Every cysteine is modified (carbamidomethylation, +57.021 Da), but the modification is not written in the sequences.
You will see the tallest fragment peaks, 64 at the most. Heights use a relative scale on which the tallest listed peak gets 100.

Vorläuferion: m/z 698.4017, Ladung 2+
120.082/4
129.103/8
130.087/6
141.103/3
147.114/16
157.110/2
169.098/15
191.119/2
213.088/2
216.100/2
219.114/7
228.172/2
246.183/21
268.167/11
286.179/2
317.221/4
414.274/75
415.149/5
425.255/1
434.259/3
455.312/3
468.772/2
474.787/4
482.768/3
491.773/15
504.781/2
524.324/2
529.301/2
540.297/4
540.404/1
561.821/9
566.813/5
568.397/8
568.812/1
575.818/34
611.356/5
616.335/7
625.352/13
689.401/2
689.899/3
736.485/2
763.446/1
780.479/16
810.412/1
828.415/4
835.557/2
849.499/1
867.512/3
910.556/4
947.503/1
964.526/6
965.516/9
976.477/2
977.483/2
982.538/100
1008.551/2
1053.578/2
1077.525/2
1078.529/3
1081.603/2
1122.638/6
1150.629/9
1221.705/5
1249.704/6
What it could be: {"RGIKLPDSDPAVK": "very strong"}
Modified residues: none | Molecular formula: C61H106N18O19 | Calculated mass: 1394.7882 Da | Backbone bonds with an ion: 8 of 12 | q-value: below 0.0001 | Source protein: 60S ribosomal protein L4 (LOC113508986, A0A7E5X5U8) | Position in protein: 361-373 | Measured neutral mass: 1394.789 Da | Order taken from the database: R1-K4, P6-D7
Peak labels:
120.082/4 = unknown
129.103/8 = y_1-H2O+
130.087/6 = y_1-NH3+
141.103/3 = int(PA-CO)
147.114/16 = y_1+
157.110/2 = unknown
169.098/15 = int(PA)
191.119/2 = unknown
213.088/2 = int(PD)
216.100/2 = unknown
219.114/7 = unknown
228.172/2 = y_2-H2O+
246.183/21 = y_2+
268.167/11 = int(PAV)
286.179/2 = unknown
317.221/4 = y_3+
414.274/75 = y_4+
415.149/5 = int(PDSD)
425.255/1 = b_8-H2O++
434.259/3 = b_8++
455.312/3 = b_4+
468.772/2 = unknown
474.787/4 = unknown
482.768/3 = b_9-H2O++
491.773/15 = b_9++
504.781/2 = unknown
524.324/2 = unknown
529.301/2 = y_5+
540.297/4 = b_10++
540.404/1 = a_5+
561.821/9 = unknown
566.813/5 = b_11-H2O++
568.397/8 = b_5+
568.812/1 = unknown
575.818/34 = b_11++
611.356/5 = y_12-H2O++
616.335/7 = y_6+
625.352/13 = b_12++
689.401/2 = precursor-H2O++
689.899/3 = precursor-NH3++
736.485/2 = unknown
763.446/1 = b_7-NH3+
780.479/16 = b_7+
810.412/1 = y_8-H2O+
828.415/4 = y_8+
835.557/2 = unknown
849.499/1 = b_8-H2O+
867.512/3 = b_8+
910.556/4 = unknown
947.503/1 = unknown
964.526/6 = b_9-H2O+
965.516/9 = b_9-NH3+
976.477/2 = unknown
977.483/2 = unknown
982.538/100 = b_9+
1008.551/2 = unknown
1053.578/2 = unknown
1077.525/2 = unknown
1078.529/3 = unknown
1081.603/2 = unknown
1122.638/6 = a_11+
1150.629/9 = b_11+
1221.705/5 = a_12+
1249.704/6 = b_12+

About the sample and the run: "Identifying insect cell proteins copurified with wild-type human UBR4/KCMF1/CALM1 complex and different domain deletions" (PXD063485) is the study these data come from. The sample derives from Trichoplusia ni. Conditions of this sample: strain: High Five cells; material: purified recombinant human UBR4/KCMF1/CALM1 complex with copurified insect proteins; extract: HisTrap affinity and size-exclusion purification. The digesting enzyme was trypsin. Instrument: Orbitrap Exploris 480, HCD.